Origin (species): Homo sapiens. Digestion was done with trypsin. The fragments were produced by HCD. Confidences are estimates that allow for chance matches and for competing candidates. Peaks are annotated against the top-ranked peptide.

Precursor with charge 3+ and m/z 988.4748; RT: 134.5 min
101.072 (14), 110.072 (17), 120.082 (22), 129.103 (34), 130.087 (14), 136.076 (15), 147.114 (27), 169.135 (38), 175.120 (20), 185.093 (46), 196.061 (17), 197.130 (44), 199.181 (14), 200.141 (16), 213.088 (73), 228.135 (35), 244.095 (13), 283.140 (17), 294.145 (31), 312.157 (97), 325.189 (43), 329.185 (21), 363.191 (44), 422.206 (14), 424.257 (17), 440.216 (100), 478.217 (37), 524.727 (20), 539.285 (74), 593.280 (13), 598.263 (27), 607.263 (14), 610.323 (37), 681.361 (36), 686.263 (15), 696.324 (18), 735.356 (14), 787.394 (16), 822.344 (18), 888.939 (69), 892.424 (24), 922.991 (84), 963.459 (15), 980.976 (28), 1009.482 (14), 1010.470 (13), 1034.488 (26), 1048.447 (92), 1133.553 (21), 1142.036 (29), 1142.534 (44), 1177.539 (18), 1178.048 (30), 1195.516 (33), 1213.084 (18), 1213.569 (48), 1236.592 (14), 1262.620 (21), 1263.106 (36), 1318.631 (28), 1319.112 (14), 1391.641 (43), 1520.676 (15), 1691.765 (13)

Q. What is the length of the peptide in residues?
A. 28 amino acid residues.

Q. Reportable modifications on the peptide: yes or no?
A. Yes, deamidation on N25.

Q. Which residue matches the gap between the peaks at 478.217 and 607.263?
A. Spacing 129.046 -> glutamate (E), residue mass 129.043.

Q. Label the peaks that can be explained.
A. b4 = 440.22, b3 = 312.16, y9 = 1048.45, b5 = 539.29, b2 = 213.09, a2 = 185.09, y21++ M+1 = 1142.53, y3 = 363.19, internal PV = 197.13, internal PVQ = 325.19, y12 = 1391.64, internal PV-CO = 169.14, b6 = 610.32, y4 = 478.22, b7 = 681.36, internal VQ = 228.14, y1-H2O = 129.10, y10 = 1195.52, b3-H2O = 294.15, y22++ M+1 = 1178.05, y21++ = 1142.04, y1 = 147.11, y10++ = 598.26, Imm-F = 120.08, y9++ = 524.73, y7 = 822.34, y22++ = 1177.54, y12++ = 696.32, Imm-H = 110.07, internal PVQV = 424.26, internal VQ-CO = 200.14, internal PENTEN(+0.98) = 686.26, y13 = 1520.68, y5 = 607.26, y1-NH3 = 130.09, Imm-Q = 101.07, b4-H2O = 422.21, internal EN = 244.10

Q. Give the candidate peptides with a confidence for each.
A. DPVQVAAPSDHGVGIEPVFPENTEN(+0.98)SEK (secure, 99%)